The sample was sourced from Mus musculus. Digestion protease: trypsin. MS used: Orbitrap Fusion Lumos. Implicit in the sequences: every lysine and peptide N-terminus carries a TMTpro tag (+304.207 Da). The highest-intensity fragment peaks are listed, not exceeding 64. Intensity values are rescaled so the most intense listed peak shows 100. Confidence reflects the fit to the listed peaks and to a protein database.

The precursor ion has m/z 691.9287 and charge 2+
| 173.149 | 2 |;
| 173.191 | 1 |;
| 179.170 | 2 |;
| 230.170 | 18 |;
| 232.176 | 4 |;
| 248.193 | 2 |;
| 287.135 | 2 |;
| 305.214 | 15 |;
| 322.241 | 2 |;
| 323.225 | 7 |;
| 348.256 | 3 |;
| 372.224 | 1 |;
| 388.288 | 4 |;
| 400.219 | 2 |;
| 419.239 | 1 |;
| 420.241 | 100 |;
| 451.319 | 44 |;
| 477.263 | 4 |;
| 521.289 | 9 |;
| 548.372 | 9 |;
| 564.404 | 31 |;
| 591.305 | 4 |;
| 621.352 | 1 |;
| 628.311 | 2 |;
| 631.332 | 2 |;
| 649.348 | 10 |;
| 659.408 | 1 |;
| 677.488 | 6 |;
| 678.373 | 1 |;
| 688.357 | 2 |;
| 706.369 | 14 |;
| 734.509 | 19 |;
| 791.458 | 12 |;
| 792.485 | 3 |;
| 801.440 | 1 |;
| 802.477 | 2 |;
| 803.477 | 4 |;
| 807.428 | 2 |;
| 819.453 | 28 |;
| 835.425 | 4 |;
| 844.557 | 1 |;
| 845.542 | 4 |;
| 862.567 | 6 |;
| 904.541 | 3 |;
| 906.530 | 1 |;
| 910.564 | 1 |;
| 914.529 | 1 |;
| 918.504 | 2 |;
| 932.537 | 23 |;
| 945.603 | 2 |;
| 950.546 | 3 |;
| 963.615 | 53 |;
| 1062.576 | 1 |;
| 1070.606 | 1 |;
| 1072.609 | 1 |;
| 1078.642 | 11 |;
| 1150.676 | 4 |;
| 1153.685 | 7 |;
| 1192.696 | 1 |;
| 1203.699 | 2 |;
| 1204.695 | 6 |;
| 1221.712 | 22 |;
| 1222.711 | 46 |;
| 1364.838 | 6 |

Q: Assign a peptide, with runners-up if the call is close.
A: N(+0.98)TQGILK - high, 99%

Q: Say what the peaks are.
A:
m/z 287.135: internal TQG
m/z 305.214: intact tag
m/z 400.219: internal TQGI
m/z 420.241: b1
m/z 451.319: y1
m/z 521.289: b2
m/z 564.404: y2
m/z 621.352: a3
m/z 631.332: b3-H2O
m/z 649.348: b3
m/z 677.488: y3
m/z 678.373: a4
m/z 688.357: b4-H2O
m/z 706.369: b4
m/z 734.509: y4
m/z 791.458: a5
m/z 801.440: b5-H2O
m/z 819.453: b5
m/z 845.542: y5-NH3
m/z 862.567: y5
m/z 904.541: a6
m/z 914.529: b6-H2O
m/z 932.537: b6
m/z 945.603: y6-H2O
m/z 963.615: y6

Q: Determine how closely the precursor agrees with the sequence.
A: The expected m/z is 691.9286, making the error +0.2 ppm.

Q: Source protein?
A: Myosin-2 (Myh2, G3UW82), residues 1652 to 1658; the same sequence is also encoded elsewhere (other genes: 2).

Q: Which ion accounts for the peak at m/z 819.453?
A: m/z 819.453 is b5: the first 5 residues (NTQGI), charge 1+.

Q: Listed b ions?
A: b1, b2, b3, b4, b5 and b6.